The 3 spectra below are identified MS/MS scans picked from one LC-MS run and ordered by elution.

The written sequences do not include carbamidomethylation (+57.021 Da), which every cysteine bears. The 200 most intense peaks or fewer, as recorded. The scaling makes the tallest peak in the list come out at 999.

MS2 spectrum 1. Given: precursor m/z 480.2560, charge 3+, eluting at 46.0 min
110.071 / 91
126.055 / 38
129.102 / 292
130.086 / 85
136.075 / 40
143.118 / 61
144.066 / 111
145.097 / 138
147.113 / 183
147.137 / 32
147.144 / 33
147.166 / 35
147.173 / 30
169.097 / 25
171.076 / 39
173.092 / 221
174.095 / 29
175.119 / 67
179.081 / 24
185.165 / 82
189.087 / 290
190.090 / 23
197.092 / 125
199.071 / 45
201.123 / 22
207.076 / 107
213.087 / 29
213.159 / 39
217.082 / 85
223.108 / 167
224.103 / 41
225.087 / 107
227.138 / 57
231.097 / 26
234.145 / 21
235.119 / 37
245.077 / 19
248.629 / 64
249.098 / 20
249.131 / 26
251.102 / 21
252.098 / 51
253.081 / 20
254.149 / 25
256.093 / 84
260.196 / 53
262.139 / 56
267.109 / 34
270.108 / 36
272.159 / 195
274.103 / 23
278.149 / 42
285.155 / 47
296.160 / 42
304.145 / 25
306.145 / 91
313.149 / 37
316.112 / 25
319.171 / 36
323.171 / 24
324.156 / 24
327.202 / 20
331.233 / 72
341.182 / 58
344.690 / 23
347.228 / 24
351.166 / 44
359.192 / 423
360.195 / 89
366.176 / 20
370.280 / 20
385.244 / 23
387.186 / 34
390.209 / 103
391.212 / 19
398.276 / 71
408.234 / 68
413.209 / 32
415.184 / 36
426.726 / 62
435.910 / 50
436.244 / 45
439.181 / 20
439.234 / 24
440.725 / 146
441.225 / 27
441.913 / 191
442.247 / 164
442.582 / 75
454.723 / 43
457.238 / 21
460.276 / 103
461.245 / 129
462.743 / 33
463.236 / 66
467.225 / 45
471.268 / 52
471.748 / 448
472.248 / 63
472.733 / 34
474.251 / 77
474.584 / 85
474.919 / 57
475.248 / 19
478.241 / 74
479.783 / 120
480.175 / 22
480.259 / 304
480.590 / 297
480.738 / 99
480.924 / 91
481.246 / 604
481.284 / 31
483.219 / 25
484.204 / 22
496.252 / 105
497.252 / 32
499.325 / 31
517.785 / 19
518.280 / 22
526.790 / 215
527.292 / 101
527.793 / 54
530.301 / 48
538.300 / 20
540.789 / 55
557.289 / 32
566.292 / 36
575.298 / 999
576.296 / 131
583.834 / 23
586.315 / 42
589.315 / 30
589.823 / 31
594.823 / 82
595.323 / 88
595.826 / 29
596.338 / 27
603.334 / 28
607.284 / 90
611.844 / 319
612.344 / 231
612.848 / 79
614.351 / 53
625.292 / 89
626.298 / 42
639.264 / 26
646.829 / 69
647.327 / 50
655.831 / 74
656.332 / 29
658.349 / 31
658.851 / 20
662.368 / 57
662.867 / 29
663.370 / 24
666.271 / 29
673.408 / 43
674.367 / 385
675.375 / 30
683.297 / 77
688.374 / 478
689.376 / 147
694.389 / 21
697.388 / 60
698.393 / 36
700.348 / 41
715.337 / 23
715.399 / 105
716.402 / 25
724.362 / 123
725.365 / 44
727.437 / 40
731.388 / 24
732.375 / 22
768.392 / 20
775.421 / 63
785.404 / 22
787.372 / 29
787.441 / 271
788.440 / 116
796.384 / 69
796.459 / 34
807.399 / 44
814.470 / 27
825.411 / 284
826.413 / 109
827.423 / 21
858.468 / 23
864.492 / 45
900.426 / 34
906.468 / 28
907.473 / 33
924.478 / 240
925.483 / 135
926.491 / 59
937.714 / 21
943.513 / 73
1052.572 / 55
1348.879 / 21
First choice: DTGIKVTVEHPDK - confident, 99%
What each peak is: y_1+ 147.11 | y_2+ 262.14 | y_3+ 359.19 | y_4+ 496.25 | y_4++ 248.63 | y_5+ 625.29 | y_5++ 313.15 | y_6+ 724.36 | y_7+ 825.41 | y_7++ 413.21 | y_8+ 924.48 | y_8++ 462.74 | y_9+ 1052.57 | y_9++ 526.79 | y_11++ 611.84 | y_11+++ 408.23 | y_12++ 662.37 | y_12+++ 441.91 | b_2+ 217.08 | b_3+ 274.10 | b_4+ 387.19 | b_6+ 614.35 | b_7+ 715.40 | b_8+ 814.47 | b_9+ 943.51 | b_10++ 540.79 | b_11++ 589.32 | b_12++ 646.83 | y_1-H2O+ 129.10 | y_1-NH3+ 130.09 | y_3-H2O+ 341.18 | y_4-H2O+ 478.24 | y_5-H2O+ 607.28 | y_5-H2O++ 304.15 | y_7-H2O+ 807.40 | y_8-H2O+ 906.47 | y_9-H2O++ 517.79 | y_9-NH3++ 518.28 | y_11-NH3++ 603.33 | b_2-H2O+ 199.07 | b_3-H2O+ 256.09 | b_6-H2O+ 596.34 | b_7-H2O+ 697.39 | b_8-H2O+ 796.46 | a_2+ 189.09 | p-H2O+++ 474.25 | p-NH3+++ 474.58 | p+++ 480.26 | internal-TGI-H2O 254.15 | internal-TGI 272.16 | internal-VEH 366.18 | internal-GIKV 398.28 | internal-TVEH 467.23 | immonium H 110.07 | a_2+ isotope 190.09 | y_4++ isotope 249.13 | y_3+ isotope 360.20 | y_12+++ isotope 442.25 | y_12+++ 2nd isotope 442.58 | p-NH3+++ isotope 474.92 | p+++ isotope 480.59 | p+++ 2nd isotope 480.92 | y_4+ isotope 497.25 | y_9++ isotope 527.29 | y_9++ 2nd isotope 527.79 | y_11++ isotope 612.34 | y_11++ 2nd isotope 612.85 | y_5+ isotope 626.30 | b_12++ isotope 647.33 | y_12++ isotope 662.87 | y_12++ 2nd isotope 663.37 | b_7-H2O+ isotope 698.39 | b_7+ isotope 716.40 | y_6+ isotope 725.37 | y_7+ isotope 826.41 | y_7+ 2nd isotope 827.42 | y_8+ isotope 925.48 | y_8+ 2nd isotope 926.49

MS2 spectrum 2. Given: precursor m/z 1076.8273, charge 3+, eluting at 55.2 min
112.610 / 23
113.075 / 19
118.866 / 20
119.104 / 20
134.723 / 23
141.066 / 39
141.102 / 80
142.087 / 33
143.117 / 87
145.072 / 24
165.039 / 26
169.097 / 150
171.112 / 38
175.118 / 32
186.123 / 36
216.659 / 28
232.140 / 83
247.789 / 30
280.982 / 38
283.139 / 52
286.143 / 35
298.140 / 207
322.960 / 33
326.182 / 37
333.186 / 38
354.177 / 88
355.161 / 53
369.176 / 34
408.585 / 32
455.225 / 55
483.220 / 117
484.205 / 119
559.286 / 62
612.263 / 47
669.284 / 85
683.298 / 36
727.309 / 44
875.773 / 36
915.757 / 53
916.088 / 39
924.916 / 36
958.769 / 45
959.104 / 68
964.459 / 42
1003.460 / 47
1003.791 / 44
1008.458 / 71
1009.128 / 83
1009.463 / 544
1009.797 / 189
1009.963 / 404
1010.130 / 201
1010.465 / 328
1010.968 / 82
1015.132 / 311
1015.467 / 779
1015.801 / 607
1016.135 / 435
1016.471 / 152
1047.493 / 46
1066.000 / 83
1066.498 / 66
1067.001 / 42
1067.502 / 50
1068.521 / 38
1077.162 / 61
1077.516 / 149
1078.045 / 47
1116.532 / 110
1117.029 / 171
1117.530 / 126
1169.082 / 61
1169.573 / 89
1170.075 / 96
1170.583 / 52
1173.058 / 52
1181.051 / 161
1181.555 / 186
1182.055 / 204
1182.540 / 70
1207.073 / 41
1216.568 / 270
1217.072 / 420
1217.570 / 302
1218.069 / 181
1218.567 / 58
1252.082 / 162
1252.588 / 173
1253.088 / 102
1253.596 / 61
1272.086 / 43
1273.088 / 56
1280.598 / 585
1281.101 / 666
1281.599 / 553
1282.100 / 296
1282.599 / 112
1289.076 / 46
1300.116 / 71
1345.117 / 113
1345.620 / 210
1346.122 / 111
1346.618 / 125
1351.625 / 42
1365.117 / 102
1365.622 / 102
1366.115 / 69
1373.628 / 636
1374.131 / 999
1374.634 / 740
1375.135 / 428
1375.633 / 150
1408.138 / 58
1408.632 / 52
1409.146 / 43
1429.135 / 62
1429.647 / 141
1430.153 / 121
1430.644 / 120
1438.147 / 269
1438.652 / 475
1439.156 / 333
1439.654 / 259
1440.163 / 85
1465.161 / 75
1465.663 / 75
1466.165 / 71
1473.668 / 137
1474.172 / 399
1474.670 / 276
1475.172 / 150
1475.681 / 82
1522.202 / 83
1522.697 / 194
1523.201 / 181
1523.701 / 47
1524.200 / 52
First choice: GGAPAEGEGAAETLPEASRAVENGCCTPKEGR - fairly confident, 90%
What each peak is: y_1+ 175.12 | y_2+ 232.14 | y_18++ 1009.46 | y_19++ 1066.00 | y_20++ 1116.53 | y_21++ 1181.05 | y_22++ 1216.57 | y_23++ 1252.08 | y_24++ 1280.60 | y_25++ 1345.12 | y_26++ 1373.63 | y_27++ 1438.15 | y_28++ 1473.67 | y_29++ 1522.20 | y_29+++ 1015.13 | b_4+ 283.14 | b_5+ 354.18 | b_6+ 483.22 | b_8+ 669.28 | y_24-NH3++ 1272.09 | y_26-NH3++ 1365.12 | y_27-H2O++ 1429.14 | y_27-NH3++ 1429.65 | y_28-NH3++ 1465.16 | b_25-H2O++ 1182.54 | a_5+ 326.18 | a_6+ 455.23 | internal-AP-CO 141.10 | internal-AV-CO 143.12 | internal-AP 169.10 | internal-AV 171.11 | internal-PAE 298.14 | internal-PAEG 355.16 | internal-APAE 369.18 | internal-PAEGE 484.21 | y_18++ isotope 1009.96 | y_18++ 2nd isotope 1010.47 | y_18++ 3rd isotope 1010.97 | y_29+++ isotope 1015.47 | y_29+++ 2nd isotope 1015.80 | y_29+++ 3rd isotope 1016.14 | y_19++ isotope 1066.50 | y_19++ 2nd isotope 1067.00 | y_19++ 3rd isotope 1067.50 | y_20++ isotope 1117.03 | y_20++ 2nd isotope 1117.53 | y_21++ isotope 1181.56 | y_21++ 2nd isotope 1182.06 | y_22++ isotope 1217.07 | y_22++ 2nd isotope 1217.57 | y_22++ 3rd isotope 1218.07 | y_23++ isotope 1252.59 | y_23++ 2nd isotope 1253.09 | y_23++ 3rd isotope 1253.60 | y_24++ isotope 1281.10 | y_24++ 2nd isotope 1281.60 | y_24++ 3rd isotope 1282.10 | y_25++ isotope 1345.62 | y_25++ 2nd isotope 1346.12 | y_25++ 3rd isotope 1346.62 | y_26-NH3++ isotope 1365.62 | y_26-NH3++ 2nd isotope 1366.12 | y_26++ isotope 1374.13 | y_26++ 2nd isotope 1374.63 | y_26++ 3rd isotope 1375.14 | y_27-NH3++ isotope 1430.15 | y_27-NH3++ 2nd isotope 1430.64 | y_27++ isotope 1438.65 | y_27++ 2nd isotope 1439.16 | y_27++ 3rd isotope 1439.65 | y_28-NH3++ isotope 1465.66 | y_28-NH3++ 2nd isotope 1466.17 | y_28++ isotope 1474.17 | y_28++ 2nd isotope 1474.67 | y_28++ 3rd isotope 1475.17 | y_29++ isotope 1522.70 | y_29++ 2nd isotope 1523.20 | y_29++ 3rd isotope 1523.70

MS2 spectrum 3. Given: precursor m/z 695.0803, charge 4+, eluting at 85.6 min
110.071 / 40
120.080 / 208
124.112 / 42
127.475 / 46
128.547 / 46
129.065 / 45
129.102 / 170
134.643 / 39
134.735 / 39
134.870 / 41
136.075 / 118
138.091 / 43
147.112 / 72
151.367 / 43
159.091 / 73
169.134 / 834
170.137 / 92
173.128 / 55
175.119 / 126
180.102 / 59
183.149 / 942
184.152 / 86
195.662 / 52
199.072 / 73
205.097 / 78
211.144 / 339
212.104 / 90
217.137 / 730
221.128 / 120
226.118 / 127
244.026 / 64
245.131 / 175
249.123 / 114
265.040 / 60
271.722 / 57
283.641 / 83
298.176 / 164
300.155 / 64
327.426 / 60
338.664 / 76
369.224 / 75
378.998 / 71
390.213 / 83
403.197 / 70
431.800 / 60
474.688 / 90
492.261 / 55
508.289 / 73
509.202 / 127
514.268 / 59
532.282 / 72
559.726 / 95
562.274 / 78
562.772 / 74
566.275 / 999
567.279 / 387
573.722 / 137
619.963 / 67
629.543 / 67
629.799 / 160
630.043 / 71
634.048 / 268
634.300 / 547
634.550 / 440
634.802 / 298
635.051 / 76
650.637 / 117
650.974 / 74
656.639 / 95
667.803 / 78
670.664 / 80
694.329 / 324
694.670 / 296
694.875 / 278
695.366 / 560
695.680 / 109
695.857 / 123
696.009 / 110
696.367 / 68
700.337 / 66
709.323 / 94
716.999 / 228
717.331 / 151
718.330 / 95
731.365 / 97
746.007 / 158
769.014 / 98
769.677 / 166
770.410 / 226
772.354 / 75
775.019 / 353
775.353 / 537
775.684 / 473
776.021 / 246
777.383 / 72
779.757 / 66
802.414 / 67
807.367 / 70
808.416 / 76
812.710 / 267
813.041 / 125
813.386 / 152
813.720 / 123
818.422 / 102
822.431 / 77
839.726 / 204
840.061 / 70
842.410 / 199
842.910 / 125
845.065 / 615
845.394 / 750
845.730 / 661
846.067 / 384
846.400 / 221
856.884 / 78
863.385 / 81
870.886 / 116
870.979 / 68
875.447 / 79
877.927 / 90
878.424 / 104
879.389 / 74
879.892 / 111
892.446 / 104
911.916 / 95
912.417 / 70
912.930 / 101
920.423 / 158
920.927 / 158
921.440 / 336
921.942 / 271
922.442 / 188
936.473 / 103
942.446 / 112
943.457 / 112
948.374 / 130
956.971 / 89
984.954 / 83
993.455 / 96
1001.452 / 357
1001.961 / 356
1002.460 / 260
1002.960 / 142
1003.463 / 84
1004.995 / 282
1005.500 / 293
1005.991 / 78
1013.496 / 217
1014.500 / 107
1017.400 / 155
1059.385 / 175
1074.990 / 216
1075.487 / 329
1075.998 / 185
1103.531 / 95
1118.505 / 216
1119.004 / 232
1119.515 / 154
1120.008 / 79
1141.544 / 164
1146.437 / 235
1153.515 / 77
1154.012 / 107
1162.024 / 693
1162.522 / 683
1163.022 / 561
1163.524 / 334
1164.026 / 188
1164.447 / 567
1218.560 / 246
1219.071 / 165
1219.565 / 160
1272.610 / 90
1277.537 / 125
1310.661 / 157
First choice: LMPLSSFCSAFHQATYNKQPMYR - confident, 99%
What each peak is: y_1+ 175.12 | y_4+ 566.28 | y_4++ 283.64 | y_6+ 822.43 | y_7+ 936.47 | y_11++ 700.34 | y_13++ 842.41 | y_14++ 877.93 | y_15++ 921.44 | y_16++ 1001.45 | y_17++ 1074.99 | y_17+++ 717.00 | y_18++ 1118.51 | y_18+++ 746.01 | y_19++ 1162.02 | y_19+++ 775.02 | y_20++ 1218.56 | y_20+++ 812.71 | y_21+++ 845.07 | y_21++++ 634.05 | b_2+ 245.13 | y_15-NH3++ 912.93 | y_19-NH3++ 1153.52 | a_2+ 217.14 | internal-PLS 298.18 | immonium H 110.07 | immonium F 120.08 | immonium Y 136.08 | y_4+ isotope 567.28 | y_21++++ isotope 634.30 | y_21++++ 2nd isotope 634.55 | y_21++++ 3rd isotope 634.80 | y_17+++ isotope 717.33 | y_19+++ isotope 775.35 | y_19+++ 2nd isotope 775.68 | y_19+++ 3rd isotope 776.02 | y_20+++ isotope 813.04 | y_13++ isotope 842.91 | y_21+++ isotope 845.39 | y_21+++ 2nd isotope 845.73 | y_21+++ 3rd isotope 846.07 | y_14++ isotope 878.42 | y_15++ isotope 921.94 | y_15++ 2nd isotope 922.44 | y_16++ isotope 1001.96 | y_16++ 2nd isotope 1002.46 | y_16++ 3rd isotope 1002.96 | y_17++ isotope 1075.49 | y_17++ 2nd isotope 1076.00 | y_18++ isotope 1119.00 | y_18++ 2nd isotope 1119.52 | y_18++ 3rd isotope 1120.01 | y_19-NH3++ isotope 1154.01 | y_19++ isotope 1162.52 | y_19++ 2nd isotope 1163.02 | y_19++ 3rd isotope 1163.52 | y_20++ isotope 1219.07 | y_20++ 2nd isotope 1219.57

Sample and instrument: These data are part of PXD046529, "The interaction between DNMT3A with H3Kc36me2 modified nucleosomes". Source species: Homo sapiens. For digestion, trypsin was used. Which instrument? Orbitrap Fusion Lumos.